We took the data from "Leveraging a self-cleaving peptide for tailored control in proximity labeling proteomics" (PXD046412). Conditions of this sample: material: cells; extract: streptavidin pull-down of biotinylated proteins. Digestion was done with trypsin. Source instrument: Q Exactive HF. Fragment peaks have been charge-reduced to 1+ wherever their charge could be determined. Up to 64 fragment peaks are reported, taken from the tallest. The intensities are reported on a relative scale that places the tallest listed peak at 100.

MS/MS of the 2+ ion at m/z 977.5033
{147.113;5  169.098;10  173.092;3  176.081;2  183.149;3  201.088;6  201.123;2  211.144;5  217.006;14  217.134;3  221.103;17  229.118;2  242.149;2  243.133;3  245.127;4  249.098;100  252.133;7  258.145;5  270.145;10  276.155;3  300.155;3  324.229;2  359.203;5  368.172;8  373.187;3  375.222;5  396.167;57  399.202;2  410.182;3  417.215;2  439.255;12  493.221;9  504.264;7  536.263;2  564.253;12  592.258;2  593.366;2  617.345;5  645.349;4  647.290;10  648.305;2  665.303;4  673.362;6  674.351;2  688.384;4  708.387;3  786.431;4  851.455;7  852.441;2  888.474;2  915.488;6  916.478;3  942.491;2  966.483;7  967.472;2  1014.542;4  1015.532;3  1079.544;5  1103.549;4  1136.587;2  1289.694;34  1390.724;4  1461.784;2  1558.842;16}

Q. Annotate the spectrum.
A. y1 +K (147.113), y2 +E (276.155), y3 +V (375.222), y4 +E (504.264), y5 +L (617.345), y6 +A (688.384), y7 +Y (851.455), y8 +D (966.483), y9 +L (1079.544), y11 +PL (1289.694), y11++ (645.349), y12 +T (1390.724), y13 +A (1461.784), y14 +P (1558.842), b2 +(pyro)-QH (249.098), b3 +F (396.167), b4 +P (493.221), b5 +A (564.253), b6 +T (665.303), b10 (1103.549), y2-H2O (258.145), b6-H2O (647.290), a2 (221.103), a3 (368.172), a5 (536.263), internal PA (169.098), internal AT (173.092), internal PL-CO (183.149), internal LD-CO (201.123), internal PL (211.144), internal FP-CO (217.134), internal LD (229.118), internal LE (243.133), internal FP (245.127), internal PAT-H2O (252.133), internal PAT (270.145), internal PLL (324.229), internal FPAT (417.215), internal PLLD (439.255), internal PATPLL (593.366)

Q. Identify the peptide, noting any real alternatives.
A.
1) (pyro)-QHFPATPLLDYALEVEK - 0.99